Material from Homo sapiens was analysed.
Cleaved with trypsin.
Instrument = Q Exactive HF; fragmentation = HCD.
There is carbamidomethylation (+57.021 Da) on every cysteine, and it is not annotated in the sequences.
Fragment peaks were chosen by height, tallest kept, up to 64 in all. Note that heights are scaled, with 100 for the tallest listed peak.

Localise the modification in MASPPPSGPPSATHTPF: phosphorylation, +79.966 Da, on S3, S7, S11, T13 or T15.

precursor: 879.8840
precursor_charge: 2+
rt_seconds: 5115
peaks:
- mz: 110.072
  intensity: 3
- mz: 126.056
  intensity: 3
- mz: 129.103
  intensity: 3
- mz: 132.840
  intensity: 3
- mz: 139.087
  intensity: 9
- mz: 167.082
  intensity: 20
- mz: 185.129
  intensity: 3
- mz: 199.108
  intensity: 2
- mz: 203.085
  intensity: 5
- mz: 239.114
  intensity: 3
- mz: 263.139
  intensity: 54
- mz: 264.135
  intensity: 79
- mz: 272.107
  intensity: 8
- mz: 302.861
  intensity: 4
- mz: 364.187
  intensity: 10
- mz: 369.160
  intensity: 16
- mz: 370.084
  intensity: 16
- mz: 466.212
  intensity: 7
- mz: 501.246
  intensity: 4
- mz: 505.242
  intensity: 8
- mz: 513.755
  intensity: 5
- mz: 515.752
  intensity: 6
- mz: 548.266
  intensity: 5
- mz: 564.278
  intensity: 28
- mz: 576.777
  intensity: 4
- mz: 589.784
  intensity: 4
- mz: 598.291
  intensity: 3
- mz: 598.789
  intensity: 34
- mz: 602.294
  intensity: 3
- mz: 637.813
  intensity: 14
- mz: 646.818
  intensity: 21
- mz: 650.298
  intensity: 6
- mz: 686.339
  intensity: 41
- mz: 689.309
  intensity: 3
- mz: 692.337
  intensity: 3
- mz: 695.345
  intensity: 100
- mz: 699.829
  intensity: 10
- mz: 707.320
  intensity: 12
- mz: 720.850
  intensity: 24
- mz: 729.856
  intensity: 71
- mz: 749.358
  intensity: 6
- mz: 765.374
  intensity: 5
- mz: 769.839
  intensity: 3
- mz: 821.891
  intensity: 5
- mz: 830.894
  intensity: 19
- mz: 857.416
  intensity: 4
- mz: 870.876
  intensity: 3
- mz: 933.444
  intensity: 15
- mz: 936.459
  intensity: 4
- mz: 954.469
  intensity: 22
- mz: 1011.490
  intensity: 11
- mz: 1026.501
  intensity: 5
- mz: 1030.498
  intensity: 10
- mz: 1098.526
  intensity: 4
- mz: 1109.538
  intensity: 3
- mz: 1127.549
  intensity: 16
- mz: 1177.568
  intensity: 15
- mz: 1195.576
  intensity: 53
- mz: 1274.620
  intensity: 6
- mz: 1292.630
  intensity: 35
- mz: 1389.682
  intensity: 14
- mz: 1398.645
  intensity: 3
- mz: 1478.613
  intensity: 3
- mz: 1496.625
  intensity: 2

So it is S3: MAS[Phospho]PPPSGPPSATHTPF. Evidence: y14(2+) at 695.345, y12 at 1195.576 and y13 at 1292.630. Fits S3. Does not fit S7. The ion evidence from y14(2+) at 695.345, y12 at 1195.576 and y13 at 1292.630 matches a modified S3 and not a modification on S11. What is seen for y14(2+) at 695.345, y12 at 1195.576 and y13 at 1292.630 fits S3 and does not fit T13.

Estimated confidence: 99%
Ion assignments: y14(2+) at 695.345 | y15-98(2+) at 729.856 | y2 at 263.139 | y12 at 1195.576 | y14-18(2+) at 686.339 | y13 at 1292.630 | y9 at 954.469 | y13(2+) at 646.818 | parent-98(2+) at 830.894 | b3 at 370.084 | b4-98 at 369.160 | y12-18 at 1177.568 | y13-18(2+) at 637.813 | y14 at 1389.682 | b8-98 at 707.320 | y10 at 1011.490 | b15-98(2+) at 699.829 | y3 at 364.187 | b3-98 at 272.107 | b5-98 at 466.212 | b7-98 at 650.298 | y13-18 at 1274.620 | y16-98(2+) at 765.374 | b2 at 203.085 | y11 at 1098.526 | y9-18 at 936.459 | y8 at 857.416 | y4 at 501.246 | imm. H at 110.072 | y12(2+) at 598.291 | parent-18(2+) at 870.876 | internal TH at 239.114 | b15-98 at 1398.645 | y15-18(2+) at 769.839 | y5 at 602.294 | b15-18 at 1478.613 | internal TP at 199.108 | b15 at 1496.625